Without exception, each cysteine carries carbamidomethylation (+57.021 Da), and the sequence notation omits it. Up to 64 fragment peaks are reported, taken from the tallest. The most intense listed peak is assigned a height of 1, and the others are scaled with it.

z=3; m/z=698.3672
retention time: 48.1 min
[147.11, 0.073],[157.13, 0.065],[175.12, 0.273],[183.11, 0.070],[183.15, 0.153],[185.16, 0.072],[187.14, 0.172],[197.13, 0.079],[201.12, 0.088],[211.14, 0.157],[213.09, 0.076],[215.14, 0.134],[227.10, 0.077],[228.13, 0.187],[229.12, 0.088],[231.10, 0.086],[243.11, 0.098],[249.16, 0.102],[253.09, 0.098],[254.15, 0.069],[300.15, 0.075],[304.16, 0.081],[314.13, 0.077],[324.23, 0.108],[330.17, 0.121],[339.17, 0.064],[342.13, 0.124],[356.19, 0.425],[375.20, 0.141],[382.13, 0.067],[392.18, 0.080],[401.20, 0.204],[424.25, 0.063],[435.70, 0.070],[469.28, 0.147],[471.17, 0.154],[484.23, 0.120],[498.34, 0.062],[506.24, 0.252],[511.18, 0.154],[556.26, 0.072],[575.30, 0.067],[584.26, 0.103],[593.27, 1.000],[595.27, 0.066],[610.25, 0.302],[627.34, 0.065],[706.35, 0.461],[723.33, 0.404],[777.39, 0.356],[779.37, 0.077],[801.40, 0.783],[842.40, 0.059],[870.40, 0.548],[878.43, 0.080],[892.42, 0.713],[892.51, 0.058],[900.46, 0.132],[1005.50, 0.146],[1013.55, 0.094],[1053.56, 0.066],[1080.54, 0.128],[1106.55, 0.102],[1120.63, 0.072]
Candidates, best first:
#1 DHEEVLFPLLVPEDELAK, confident, 99%
Modifications: none | Explained intensity: 36% | Bond coverage: 12 of 17 | From protein: Proline--tRNA ligase (proS, O26708) | Protein's organism: Methanothermobacter thermautotrophicus | Measured neutral mass: 2092.080 Da
Fragment ions:
- y1, 147.11
- y2-NH3, 201.12
- b2, 253.09
- internal PLL, 324.23
- internal PED, 342.13
- b3, 382.13
- y7++, 401.20
- b7++, 435.70
- internal PEDE, 471.17
- b8++, 484.23
- b4, 511.18
- y5, 575.30
- internal PEDEL, 584.26
- b5, 610.25
- b6, 723.33
- y7, 801.40
- a7, 842.40
- b7, 870.40
- y8, 900.46
- y9, 1013.55
- b9, 1080.54

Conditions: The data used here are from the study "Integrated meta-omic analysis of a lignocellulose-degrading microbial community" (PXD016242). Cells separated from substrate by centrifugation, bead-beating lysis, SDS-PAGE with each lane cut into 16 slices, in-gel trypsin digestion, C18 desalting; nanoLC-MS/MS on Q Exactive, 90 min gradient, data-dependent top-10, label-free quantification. Recorded for this sample: organism: SEM1b microbial consortium (Ruminiclostridium thermocellum, Coprothermobacter proteolyticus, Methanothermobacter thermautotrophicus and others); material: cells from culture; medium: spruce cellulose medium; time: 18 h. The protease used was trypsin. Spectra were recorded on Q Exactive using HCD fragmentation.